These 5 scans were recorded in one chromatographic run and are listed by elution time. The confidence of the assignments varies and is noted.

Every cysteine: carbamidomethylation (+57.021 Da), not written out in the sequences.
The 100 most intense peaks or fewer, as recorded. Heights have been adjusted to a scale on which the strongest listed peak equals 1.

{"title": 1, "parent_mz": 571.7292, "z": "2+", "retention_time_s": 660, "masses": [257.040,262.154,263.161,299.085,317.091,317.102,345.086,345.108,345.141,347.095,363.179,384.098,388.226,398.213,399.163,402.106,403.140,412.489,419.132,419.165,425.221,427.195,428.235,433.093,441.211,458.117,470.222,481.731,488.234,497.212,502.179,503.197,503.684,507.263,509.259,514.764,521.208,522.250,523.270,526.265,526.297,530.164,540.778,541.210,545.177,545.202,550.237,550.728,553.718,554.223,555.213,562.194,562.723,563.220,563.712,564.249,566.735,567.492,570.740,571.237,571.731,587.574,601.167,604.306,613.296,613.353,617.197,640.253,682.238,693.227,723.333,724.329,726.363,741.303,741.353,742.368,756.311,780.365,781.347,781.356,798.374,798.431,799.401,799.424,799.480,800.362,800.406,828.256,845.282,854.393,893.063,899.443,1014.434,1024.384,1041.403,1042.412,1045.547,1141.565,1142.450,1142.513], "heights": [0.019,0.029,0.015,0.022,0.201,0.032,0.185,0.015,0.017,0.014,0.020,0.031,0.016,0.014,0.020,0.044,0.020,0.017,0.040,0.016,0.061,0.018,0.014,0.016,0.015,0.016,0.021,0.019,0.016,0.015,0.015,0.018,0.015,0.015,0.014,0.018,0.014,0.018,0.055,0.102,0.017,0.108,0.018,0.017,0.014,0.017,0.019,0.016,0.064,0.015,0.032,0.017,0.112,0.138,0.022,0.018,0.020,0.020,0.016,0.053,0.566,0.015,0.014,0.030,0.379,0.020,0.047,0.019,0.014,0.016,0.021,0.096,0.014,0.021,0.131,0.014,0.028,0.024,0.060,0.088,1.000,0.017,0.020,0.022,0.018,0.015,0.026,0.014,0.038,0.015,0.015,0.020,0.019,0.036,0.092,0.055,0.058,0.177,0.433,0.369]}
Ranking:
- TY(+79.97)GQSTYSR, almost certain
Chemical formula: C45H68N13O20P
Error: -0.2 ppm
Protein's organism: Homo sapiens
Peaks accounted for: y2 262.154, y3 425.221, y4 526.265, y5 613.296, y6 741.353, y7 798.374, y8 1041.403, y8++ 521.208, b2 345.086, b3 402.106, b4 530.164, b5 617.197, y6-H2O 723.333, y6-NH3 724.329, y7-H2O 780.365, y7-NH3 781.347, y8-NH3 1024.384, b3-H2O 384.098, a2 317.091, precursor-H2O++ 562.723, precursor-NH3++ 563.220, precursor++ 571.731, precursor 1142.450, y8 isotope 1042.412

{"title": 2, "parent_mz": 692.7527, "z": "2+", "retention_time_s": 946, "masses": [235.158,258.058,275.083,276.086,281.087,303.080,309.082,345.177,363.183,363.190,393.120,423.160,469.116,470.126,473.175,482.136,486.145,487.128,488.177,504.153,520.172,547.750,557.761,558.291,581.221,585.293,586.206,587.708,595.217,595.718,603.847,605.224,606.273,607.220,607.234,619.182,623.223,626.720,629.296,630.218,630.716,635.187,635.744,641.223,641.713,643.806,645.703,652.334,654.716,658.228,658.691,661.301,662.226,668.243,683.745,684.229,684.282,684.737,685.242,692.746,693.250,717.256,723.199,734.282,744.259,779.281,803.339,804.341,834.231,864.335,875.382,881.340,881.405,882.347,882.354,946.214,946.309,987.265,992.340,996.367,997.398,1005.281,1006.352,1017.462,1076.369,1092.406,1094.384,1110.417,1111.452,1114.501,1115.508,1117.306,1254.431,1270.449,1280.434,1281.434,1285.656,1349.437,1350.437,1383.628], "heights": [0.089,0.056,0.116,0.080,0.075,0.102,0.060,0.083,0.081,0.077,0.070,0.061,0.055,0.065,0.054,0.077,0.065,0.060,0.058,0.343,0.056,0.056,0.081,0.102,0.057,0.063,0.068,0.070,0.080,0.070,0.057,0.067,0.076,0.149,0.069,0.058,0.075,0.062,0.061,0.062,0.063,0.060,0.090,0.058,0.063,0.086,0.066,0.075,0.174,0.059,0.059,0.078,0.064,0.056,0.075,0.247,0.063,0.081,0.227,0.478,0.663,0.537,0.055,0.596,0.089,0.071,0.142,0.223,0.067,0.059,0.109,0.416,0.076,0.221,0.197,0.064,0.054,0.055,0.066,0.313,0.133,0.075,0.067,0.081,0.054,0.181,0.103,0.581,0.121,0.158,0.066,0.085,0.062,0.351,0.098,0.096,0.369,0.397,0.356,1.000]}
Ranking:
- NCNDFQY(+79.97)ESK, almost certain
Chemical formula: C54H78N15O24PS
Error: +7.7 ppm
Protein's organism: Homo sapiens
Peaks accounted for: y3 363.190, y5 734.282, y6 881.340, y7 996.367, y8 1110.417, y9 1270.449, b2 275.083, b4 504.153, b6 779.281, y3-H2O 345.177, y5-NH3 717.256, y6-NH3 864.335, y8-H2O 1092.406, y9-H2O++ 626.720, b2-NH3 258.058, b4-H2O 486.145, b4-NH3 487.128, b7-NH3 1005.281, precursor-H2O++ 683.745, precursor-NH3++ 684.229, precursor++ 692.746, precursor-NH3++ isotope 684.737, precursor++ isotope 693.250, y6 isotope 882.347

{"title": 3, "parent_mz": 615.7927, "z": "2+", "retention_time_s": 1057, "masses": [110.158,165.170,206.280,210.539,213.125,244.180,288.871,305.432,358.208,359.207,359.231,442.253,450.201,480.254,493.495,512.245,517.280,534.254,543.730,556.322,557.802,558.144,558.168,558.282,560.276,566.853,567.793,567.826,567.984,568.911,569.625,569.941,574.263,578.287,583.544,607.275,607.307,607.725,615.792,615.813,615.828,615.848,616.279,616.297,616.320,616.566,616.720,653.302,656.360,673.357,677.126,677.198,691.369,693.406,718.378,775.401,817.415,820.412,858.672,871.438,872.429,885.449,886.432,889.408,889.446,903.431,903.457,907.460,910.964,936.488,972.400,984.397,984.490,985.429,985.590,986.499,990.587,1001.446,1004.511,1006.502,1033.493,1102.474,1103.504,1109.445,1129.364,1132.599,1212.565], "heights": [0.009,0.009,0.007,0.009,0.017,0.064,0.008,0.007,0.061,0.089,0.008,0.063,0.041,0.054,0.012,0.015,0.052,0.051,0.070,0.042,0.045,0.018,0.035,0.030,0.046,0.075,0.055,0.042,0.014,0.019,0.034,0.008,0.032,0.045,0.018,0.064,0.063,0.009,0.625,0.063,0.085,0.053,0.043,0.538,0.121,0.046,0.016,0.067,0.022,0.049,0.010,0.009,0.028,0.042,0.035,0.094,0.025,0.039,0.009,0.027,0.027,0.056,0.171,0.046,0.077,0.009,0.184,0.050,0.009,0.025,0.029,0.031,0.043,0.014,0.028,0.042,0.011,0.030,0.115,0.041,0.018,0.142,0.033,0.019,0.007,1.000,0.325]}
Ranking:
- KTQGYLES(+79.97)PK, almost certain
Chemical formula: C51H84N13O20P
Error: +1.2 ppm
Protein's organism: Homo sapiens
Peaks accounted for: y5 653.302, y8 1001.446, y9 1102.474, b3 358.208, b5 578.287, b6 691.369, b7 820.412, y6-H3PO4 718.378, y7-H3PO4 775.401, y8-H3PO4 903.457, y8-NH3 984.397, y9-H3PO4 1004.511, b2-NH3 213.125, b5-H2O 560.276, b6-H2O 673.357, b8-H3PO4 889.446, b9-H3PO4 986.499, precursor-NH3++ 607.275

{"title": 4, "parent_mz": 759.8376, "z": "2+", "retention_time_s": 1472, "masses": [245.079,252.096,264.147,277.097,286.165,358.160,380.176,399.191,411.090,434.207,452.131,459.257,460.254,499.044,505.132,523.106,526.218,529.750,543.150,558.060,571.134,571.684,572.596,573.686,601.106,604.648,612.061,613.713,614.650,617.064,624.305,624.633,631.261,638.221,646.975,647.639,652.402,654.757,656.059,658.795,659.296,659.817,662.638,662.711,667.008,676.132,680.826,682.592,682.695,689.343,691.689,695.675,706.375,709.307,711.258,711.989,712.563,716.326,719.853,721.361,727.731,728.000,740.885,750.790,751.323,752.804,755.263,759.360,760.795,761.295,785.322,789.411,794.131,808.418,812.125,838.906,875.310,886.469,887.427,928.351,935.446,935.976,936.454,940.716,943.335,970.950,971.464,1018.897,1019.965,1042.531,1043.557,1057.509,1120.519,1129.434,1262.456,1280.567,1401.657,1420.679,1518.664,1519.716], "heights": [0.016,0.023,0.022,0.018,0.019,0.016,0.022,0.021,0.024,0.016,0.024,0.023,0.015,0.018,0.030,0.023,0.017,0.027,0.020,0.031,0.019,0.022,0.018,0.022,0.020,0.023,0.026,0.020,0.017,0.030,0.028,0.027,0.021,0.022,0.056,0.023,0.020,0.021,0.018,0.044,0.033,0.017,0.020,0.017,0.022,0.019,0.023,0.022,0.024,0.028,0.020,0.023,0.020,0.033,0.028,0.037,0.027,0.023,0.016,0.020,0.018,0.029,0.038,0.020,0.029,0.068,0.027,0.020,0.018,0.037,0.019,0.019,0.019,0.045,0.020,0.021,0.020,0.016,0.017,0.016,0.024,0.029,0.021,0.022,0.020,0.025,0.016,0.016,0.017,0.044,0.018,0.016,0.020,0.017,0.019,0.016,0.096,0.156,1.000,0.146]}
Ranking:
- THS(+79.97)ASFYSVSQPK, more likely than not
- T(+79.97)HSASFYSVSQPK, less likely
Too few site-determining ions to place the modification firmly.
Protein's organism: Homo sapiens
Peaks accounted for (top candidate): y4 459.257, y7 808.418, y9 1042.531, y11 1280.567, y12++ 709.307, b6 711.258, b8-H2O 943.335, b10-H2O 1129.434, precursor-NH3++ 751.323, precursor 1518.664

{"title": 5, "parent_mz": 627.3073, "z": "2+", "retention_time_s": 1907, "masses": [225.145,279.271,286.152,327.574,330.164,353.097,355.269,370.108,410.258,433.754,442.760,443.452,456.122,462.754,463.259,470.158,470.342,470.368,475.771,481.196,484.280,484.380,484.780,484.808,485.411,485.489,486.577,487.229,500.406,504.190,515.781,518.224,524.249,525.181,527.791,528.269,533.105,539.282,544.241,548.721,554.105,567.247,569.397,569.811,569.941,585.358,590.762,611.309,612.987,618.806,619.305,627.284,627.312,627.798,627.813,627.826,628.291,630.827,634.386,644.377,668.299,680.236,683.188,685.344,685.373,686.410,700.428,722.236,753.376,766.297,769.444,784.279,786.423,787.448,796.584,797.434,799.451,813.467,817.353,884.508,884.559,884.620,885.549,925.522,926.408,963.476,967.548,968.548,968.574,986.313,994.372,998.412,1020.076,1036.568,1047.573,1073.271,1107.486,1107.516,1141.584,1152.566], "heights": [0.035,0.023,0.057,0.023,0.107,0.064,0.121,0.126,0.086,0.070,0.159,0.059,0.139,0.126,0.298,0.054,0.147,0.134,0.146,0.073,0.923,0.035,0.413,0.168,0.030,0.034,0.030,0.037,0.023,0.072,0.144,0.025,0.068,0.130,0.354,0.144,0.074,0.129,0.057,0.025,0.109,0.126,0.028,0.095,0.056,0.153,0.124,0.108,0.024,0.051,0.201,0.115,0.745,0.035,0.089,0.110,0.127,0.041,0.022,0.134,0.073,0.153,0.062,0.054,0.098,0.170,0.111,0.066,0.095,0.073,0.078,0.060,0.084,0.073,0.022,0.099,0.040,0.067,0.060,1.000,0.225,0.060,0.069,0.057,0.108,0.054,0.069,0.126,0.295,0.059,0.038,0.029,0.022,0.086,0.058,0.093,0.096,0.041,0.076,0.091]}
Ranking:
- TST(+79.97)PTTDLPIK, highly likely
Chemical formula: C51H89N12O22P
Error: +3.9 ppm
Protein's organism: Homo sapiens
Peaks accounted for: y4 470.342, y5 585.358, y6 686.410, y7 787.448, y8 884.508, y8++ 442.760, y10 1152.566, b3 370.108, b7 784.279, b10 1107.486, y7-H2O 769.444, y8-H2O++ 433.754, y9-H3PO4 967.548, y9-H3PO4++ 484.280, y10-H3PO4++ 527.791, internal-PTTDL 528.269, y9-H3PO4++ isotope 484.780

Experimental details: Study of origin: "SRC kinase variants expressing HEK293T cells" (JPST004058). Biological source: Homo sapiens. Sample conditions: strain: HEK293T; material: cell lysate; extract: TiO2 phosphopeptide enrichment. For digestion, trypsin was used.